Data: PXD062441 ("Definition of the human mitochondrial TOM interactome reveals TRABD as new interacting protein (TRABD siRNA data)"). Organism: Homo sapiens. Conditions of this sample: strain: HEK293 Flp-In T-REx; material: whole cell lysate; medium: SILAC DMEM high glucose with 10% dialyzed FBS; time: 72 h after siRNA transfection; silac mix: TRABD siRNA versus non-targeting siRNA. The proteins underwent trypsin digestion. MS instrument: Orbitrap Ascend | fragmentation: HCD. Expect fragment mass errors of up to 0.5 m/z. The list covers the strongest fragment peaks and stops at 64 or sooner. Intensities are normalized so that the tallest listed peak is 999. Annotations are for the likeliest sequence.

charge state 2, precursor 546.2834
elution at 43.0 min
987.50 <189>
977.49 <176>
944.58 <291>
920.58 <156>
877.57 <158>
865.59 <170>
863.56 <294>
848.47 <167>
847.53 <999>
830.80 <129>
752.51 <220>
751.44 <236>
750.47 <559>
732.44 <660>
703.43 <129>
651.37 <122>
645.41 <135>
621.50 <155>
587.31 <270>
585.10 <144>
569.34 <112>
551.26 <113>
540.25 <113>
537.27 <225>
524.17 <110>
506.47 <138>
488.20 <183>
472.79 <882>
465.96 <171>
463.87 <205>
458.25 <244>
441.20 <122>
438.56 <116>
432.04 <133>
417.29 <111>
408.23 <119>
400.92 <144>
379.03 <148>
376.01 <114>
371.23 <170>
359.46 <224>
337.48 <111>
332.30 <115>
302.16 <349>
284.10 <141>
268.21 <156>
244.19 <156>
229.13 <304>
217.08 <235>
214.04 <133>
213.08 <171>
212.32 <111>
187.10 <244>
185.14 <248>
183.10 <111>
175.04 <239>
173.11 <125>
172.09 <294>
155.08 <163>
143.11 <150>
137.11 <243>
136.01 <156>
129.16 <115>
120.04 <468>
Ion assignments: 302.16 -> y2 +FK[Label:13C(6)15N(2)], 458.25 -> y4 +GV, 587.31 -> y5 +E, 750.47 -> y6 +Y, 863.56 -> y7 +I, 920.58 -> y8 +G, 977.49 -> y9 +G, 172.09 -> b2 +NG, 229.13 -> b3 +G, 137.11 -> y1-H2O, 569.34 -> y5-H2O, 488.20 -> b5-NH3, 155.08 -> y1 or b2-NH3, 537.27 -> prec-H2O^2, 120.04 -> imm F, 136.01 -> imm Y, 751.44 -> y6 iso1
Best hit: NGGIYEGVFK[Label:13C(6)15N(2)]
Reliability: very strong, 99%
Alternatives: none close
Mods: a heavy SILAC label on K10 | Formula: C44[13C]6H74N10[15N]2O15 | Monoisotopic mass: 1090.5539 Da | Explained intensity: 32% | Bond coverage: 7 of 9 | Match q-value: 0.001 | Protein: Ataxin-2 (ATXN2, Q99700) | Organism: Homo sapiens | Neutral mass: 1090.552 Da